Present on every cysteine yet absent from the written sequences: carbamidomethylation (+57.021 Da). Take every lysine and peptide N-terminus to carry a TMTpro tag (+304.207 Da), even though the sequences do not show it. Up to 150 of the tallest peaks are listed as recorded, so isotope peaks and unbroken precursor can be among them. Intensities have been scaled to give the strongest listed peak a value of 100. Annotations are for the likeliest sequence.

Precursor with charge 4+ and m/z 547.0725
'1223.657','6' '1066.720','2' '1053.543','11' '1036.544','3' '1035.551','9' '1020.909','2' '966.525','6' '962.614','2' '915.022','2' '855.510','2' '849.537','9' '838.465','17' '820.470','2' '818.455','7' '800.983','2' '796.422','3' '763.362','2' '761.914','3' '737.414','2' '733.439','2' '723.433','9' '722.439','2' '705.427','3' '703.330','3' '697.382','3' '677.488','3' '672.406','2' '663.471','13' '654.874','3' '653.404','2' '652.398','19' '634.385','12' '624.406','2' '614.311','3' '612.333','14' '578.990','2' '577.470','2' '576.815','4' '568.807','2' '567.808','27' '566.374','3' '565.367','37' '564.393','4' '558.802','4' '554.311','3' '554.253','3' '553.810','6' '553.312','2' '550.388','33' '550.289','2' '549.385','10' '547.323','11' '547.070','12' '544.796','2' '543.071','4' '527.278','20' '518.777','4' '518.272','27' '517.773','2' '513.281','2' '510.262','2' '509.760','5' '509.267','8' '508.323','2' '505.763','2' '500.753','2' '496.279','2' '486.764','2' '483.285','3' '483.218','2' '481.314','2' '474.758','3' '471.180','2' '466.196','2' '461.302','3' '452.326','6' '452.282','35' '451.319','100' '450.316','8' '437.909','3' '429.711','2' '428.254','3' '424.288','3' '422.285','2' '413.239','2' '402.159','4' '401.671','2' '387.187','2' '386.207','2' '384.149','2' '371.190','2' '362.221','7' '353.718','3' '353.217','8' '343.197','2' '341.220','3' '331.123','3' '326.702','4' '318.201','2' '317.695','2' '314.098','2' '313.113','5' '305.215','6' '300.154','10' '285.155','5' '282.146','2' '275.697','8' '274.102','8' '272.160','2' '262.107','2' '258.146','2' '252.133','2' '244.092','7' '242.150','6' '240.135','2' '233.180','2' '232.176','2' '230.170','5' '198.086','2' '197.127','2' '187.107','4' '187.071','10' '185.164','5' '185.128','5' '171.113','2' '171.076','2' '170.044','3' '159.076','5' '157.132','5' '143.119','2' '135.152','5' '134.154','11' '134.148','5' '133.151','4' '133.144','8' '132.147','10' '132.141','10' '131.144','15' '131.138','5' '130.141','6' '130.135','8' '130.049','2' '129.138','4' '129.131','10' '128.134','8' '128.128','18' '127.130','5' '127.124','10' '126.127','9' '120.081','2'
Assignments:
451.319,y1
565.367,b2
452.282,b1
550.388,y2
652.398,b3
128.128,reporter
838.465,b5
131.144,reporter
663.471,y3
634.385,b3-H2O
547.070,p^4
547.323,p^4 M+1
134.154,reporter
1053.543,b7
132.147,reporter
187.071,int(AD)
129.131,reporter
300.154,int(LGE)
127.124,reporter
132.141,reporter
1035.551,b7-H2O
849.537,y5
126.127,reporter
723.433,b4
128.134,reporter
133.144,reporter
274.102,int(SAD)
130.135,reporter
275.697,y2^2
244.092,int(DQ)
242.150,int(ALG)
966.525,b6
305.215,whole tag
1223.657,b9
130.141,reporter
452.326,y1 M+1
131.138,reporter
127.130,reporter
157.132,int(AL-CO)
159.076,int(SA)
313.113,int(DQS-H2O)
135.152,reporter
185.128,int(AL)
134.148,reporter
129.138,reporter
133.151,reporter
187.107,int(SV)
402.159,int(SADQ)
424.288,a1
566.374,b2 M+1
341.220,int(VALG)
705.427,b4-H2O
331.123,int(DQS)
171.113,int(VA)
653.404,b3 M+1
258.146,int(SVA)
120.081,immonium F
143.119,int(VA-CO)
387.187,int(ISAD)
240.135,int(SVA-H2O)
962.614,y6
624.406,a3
282.146,int(LGE-H2O)
413.239,int(LGEL)
508.323,y7-H2O^2
272.160,int(ISA)
371.190,int(ALGE)
Best hit: FISADQSVALGELVK, probability 0.99
Elemental formula: C87[13C]14H167N19[15N]4O29
Precursor error: -1.9 ppm
Intensity explained: 66%

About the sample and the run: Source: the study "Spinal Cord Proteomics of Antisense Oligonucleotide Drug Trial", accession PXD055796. organism=Homo sapiens. Conditions of this sample: run type: fraction series; material: spinal cord tissue; extract: high-pH reversed-phase peptide fraction; fraction: 06. The peptides result from digestion with trypsin. Run on Orbitrap Astral, fragmented with HCD.